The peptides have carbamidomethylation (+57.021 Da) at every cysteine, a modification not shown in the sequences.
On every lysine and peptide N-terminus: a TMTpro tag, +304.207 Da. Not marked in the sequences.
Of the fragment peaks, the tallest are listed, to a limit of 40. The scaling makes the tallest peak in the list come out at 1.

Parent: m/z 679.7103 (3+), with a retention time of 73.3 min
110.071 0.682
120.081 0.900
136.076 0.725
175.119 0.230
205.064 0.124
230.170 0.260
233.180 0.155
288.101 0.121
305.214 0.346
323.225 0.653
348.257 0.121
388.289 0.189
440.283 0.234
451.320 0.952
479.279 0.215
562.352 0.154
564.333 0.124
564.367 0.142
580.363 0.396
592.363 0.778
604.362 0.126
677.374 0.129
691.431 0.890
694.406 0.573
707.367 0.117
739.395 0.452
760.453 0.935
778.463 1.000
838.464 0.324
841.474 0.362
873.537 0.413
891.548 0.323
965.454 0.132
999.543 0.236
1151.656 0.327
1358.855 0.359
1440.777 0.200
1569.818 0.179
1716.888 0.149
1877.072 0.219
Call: SSLVSLM(+15.99)GTFNEK
Match probability: 0.99
Competing matches: none
Modifications: oxidation on M7
Theoretical neutral mass: 2036.1109 Da
Error: -0.9 ppm
Intensity explained: 59%
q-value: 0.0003
Neutral mass: 2036.109 Da
Peak annotations:
- y1, 451.320
- y2, 580.363
- y3, 694.406
- y4, 841.474
- y6, 999.543
- b2, 479.279
- b3, 592.363
- b4, 691.431
- b5, 778.463
- b6, 891.548
- y2-H2O, 562.352
- y3-NH3, 677.374
- b5-H2O, 760.453
- b6-H2O, 873.537
- a3, 564.367
- M(+15.99)G internal, 205.064
- immonium F, 120.081
- whole tag, 305.214

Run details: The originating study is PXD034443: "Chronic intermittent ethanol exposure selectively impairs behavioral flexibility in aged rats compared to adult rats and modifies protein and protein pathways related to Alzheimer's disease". Sample: Rattus norvegicus. Sample conditions: material: hippocampus; time: aged (70 weeks old at start); tmt mix: ethanol gavage and water gavage rats; fraction: 11. The peptides come from proteins digested with trypsin. The mass spectrometer was Q Exactive HF.